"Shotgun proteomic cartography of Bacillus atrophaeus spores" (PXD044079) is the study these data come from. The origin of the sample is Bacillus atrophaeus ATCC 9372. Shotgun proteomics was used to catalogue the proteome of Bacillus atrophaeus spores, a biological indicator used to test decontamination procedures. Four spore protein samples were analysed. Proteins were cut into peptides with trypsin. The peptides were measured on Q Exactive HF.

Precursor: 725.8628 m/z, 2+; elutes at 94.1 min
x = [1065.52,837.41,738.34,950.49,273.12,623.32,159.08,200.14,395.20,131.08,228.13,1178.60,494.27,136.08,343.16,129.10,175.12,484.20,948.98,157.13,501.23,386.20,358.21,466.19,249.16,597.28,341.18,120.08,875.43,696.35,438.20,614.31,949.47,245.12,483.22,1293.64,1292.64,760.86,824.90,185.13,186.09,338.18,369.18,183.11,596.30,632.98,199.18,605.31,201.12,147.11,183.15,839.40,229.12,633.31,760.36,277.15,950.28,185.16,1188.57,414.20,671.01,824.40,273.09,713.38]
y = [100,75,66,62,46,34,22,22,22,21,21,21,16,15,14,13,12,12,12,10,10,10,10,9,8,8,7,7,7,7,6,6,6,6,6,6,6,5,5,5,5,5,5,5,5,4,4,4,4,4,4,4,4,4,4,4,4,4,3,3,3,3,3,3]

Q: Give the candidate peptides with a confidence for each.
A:
1) SANLDLVDEVGYR - 99%

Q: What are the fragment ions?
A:
* 175.12 = y1
* 338.18 = y2
* 395.20 = y3
* 494.27 = y4
* 623.32 = y5
* 738.34 = y6
* 837.41 = y7
* 950.49 = y8
* 1065.52 = y9
* 1178.60 = y10
* 1292.64 = y11
* 159.08 = b2
* 273.12 = b3
* 386.20 = b4
* 501.23 = b5
* 614.31 = b6
* 713.38 = b7
* 605.31 = y5-H2O
* 369.18 = b4-NH3
* 483.22 = b5-H2O
* 484.20 = b5-NH3
* 596.30 = b6-H2O
* 597.28 = b6-NH3
* 131.08 = a2
* 245.12 = a3
* 358.21 = a4
* 186.09 = AN internal
* 200.14 = NL-CO internal
* 201.12 = LD-CO internal
* 228.13 = NL internal
* 229.12 = LD internal
* 343.16 = NLD internal
* 414.20 = ANLD internal
* 136.08 = immonium Y
* 1293.64 = y11 isotope

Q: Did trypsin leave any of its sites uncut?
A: None were missed.

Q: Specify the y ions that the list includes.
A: y1, y2, y3, y4, y5, y6, y7, y8, y9, y10 and y11.